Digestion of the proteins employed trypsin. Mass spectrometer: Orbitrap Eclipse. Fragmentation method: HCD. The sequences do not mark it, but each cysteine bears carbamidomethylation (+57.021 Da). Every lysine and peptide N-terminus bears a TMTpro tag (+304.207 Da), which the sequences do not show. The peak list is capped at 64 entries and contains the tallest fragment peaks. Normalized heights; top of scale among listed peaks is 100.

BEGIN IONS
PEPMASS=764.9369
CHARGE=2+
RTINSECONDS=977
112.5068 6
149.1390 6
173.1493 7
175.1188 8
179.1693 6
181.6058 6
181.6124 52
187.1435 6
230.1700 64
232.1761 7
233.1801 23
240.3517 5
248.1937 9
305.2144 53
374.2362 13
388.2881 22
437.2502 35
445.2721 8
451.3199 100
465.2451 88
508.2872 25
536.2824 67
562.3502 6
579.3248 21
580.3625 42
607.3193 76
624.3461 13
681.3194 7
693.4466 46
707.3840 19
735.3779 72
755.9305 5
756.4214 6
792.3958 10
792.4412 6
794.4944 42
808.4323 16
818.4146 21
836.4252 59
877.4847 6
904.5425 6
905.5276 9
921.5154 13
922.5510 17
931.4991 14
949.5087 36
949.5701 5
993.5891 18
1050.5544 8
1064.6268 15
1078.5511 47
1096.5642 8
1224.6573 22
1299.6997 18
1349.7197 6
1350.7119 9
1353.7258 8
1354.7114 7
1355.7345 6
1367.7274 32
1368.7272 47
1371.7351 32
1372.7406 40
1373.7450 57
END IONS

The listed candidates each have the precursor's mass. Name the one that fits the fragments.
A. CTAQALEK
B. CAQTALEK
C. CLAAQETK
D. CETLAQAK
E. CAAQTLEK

Answer: E, CAAQTLEK.

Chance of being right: 99%
What each peak is: 451.32 is y1, 580.36 is y2, 693.45 is y3, 794.49 is y4, 922.55 is y5, 993.59 is y6, 1064.63 is y7, 465.25 is b1, 536.28 is b2, 607.32 is b3, 735.38 is b4, 836.43 is b5, 949.51 is b6, 1078.55 is b7, 562.35 is y2-H2O, 904.54 is y5-H2O, 905.53 is y5-NH3, 818.41 is b5-H2O, 931.50 is b6-H2O, 437.25 is a1, 508.29 is a2, 579.32 is a3, 707.38 is a4, 808.43 is a5, 921.52 is a6, 1050.55 is a7, 755.93 is precursor-H2O^2, 756.42 is precursor-NH3^2, 305.21 is intact tag